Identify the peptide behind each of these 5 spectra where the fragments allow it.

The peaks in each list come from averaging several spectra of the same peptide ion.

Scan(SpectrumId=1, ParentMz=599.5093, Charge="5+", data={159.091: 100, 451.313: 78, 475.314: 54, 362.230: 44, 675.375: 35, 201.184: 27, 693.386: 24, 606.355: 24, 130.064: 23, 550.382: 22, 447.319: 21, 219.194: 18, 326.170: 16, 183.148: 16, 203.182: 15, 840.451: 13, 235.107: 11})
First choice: (+304.21)-GLMSFPLDGNNSTDFIEDWVK(+304.21)
Estimated probability: 90%
PTMs: an iTRAQ 8-plex tag on the N-terminus and an iTRAQ 8-plex tag on K21
Theoretical neutral mass: 2992.5102 Da
Explained intensity: 82%
Peak labels: immonium W (159.091), SF internal (235.107), PLD internal (326.170), b1 (362.230), a2 (447.319), y1 (451.313), b2 (475.314), y2 (550.382), b3 (606.355), b4-18 (675.375), b4 (693.386), b5 (840.451)

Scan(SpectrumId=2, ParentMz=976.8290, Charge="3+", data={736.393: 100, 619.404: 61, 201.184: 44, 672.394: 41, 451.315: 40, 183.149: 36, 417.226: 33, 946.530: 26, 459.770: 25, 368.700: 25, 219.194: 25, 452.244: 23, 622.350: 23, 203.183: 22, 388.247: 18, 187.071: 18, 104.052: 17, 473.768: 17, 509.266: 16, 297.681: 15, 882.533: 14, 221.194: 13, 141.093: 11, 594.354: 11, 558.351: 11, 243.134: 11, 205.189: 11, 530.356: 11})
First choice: (+304.21)-M(+15.99)GINPIMMSAGELESGNAGEPAK(+304.21)
Estimated probability: 90%
PTMs: an iTRAQ 8-plex tag on the N-terminus, oxidation on M1 and an iTRAQ 8-plex tag on K23
Theoretical neutral mass: 2927.4652 Da
Explained intensity: 57%
Species: Arabidopsis thaliana
Peak labels: immonium M (104.052), GE internal (187.071), EL internal (243.134), y1 (451.315), b1 (452.244), b2 (509.266), b3-64 (558.351), a3 (594.354), y3 (619.404), b3 (622.350), b4-64 (672.394), b4 (736.393), b6-64 (882.533), b6 (946.530)

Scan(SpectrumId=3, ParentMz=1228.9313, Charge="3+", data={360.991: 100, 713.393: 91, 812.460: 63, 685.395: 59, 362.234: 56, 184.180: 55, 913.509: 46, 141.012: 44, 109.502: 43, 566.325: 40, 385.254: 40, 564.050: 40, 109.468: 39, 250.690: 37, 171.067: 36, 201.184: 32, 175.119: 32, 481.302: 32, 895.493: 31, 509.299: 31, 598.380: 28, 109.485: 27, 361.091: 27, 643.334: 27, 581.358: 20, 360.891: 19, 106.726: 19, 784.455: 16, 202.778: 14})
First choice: (+304.21)-GFGFVTMSTAAEVEAAAQQFNGYEFEGRPLR
Estimated probability: 35%
Not ruled out: (+304.21)-GFGFVTM(+15.99)SSVSEVEAAAQ(+0.98)QFN(+0.98)GYELDGRPLR (25%); (+304.21)-GFGFVTM(+15.99)SSVSEVEAAAQQ(+0.98)FN(+0.98)GYELDGRPLR (25%); (+304.21)-GFGFVTM(+15.99)SSVSEVEAAAQ(+0.98)Q(+0.98)FNGYELDGRPLR (5%)
Peak labels for the leading candidate: y1 (175.119), b1 (362.234), y3 (385.254), a2 (481.302), b2 (509.299), b3 (566.325), y5 (598.380), a4 (685.395), b4 (713.393), a5 (784.455), b5 (812.460), b6-18 (895.493), b6 (913.509)

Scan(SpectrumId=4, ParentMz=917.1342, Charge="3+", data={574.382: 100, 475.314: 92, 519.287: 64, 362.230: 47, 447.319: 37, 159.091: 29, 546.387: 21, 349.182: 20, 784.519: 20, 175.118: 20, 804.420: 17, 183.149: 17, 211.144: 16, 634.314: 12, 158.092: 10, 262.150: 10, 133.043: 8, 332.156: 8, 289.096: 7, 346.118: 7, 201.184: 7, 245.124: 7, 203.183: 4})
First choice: (+304.21)-GLVPLVGSNNESWC(+57.02)QGLDGLSSR
Estimated probability: 90%
PTMs: an iTRAQ 8-plex tag on the N-terminus and carbamidomethylation on C14
Theoretical neutral mass: 2748.3808 Da
Explained intensity: 98%
Species: Arabidopsis thaliana
Peak labels: immonium C(cam) (133.043), y1-17 (158.092), immonium W (159.091), y1 (175.118), PL-28 internal (183.149), PL internal (211.144), y2-17 (245.124), y2 (262.150), C(+57.02)Q internal (289.096), y3-17 (332.156), C(+57.02)QG internal (346.118), y3 (349.182), b1 (362.230), a2 (447.319), b2 (475.314), y5 (519.287), a3 (546.387), b3 (574.382), y6 (634.314), b5 (784.519), y8 (804.420)

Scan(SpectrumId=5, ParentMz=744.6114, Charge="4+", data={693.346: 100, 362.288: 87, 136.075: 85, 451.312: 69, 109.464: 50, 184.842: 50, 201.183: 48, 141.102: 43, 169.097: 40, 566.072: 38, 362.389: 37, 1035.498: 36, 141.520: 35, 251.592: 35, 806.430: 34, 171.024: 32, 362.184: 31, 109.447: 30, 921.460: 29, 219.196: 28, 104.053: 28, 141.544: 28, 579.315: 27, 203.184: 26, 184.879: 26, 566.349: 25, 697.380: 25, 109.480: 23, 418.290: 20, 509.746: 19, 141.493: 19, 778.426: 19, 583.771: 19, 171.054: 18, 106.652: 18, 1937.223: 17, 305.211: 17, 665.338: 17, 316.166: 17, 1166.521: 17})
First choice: (+304.21)-Q(-17.03)YNLDNMMDGFYIAPAFMDK(+304.21)
Estimated probability: 90%
PTMs: an iTRAQ 8-plex tag on the N-terminus, cyclisation to pyroglutamate on Q1 and an iTRAQ 8-plex tag on K20
Theoretical neutral mass: 2974.4165 Da
Explained intensity: 40%
Species: Arabidopsis thaliana
Peak labels: immonium M (104.053), immonium Y (136.075), whole tag (305.211), PAF internal (316.166), y1 (451.312), y2 (566.349), b2 (579.315), a3 (665.338), b3 (693.346), y3 (697.380), a4 (778.426), b4 (806.430), b5 (921.460), b6 (1035.498), b7 (1166.521)

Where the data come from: The sample analysed here came from Arabidopsis thaliana. Precursor fragmentation: HCD.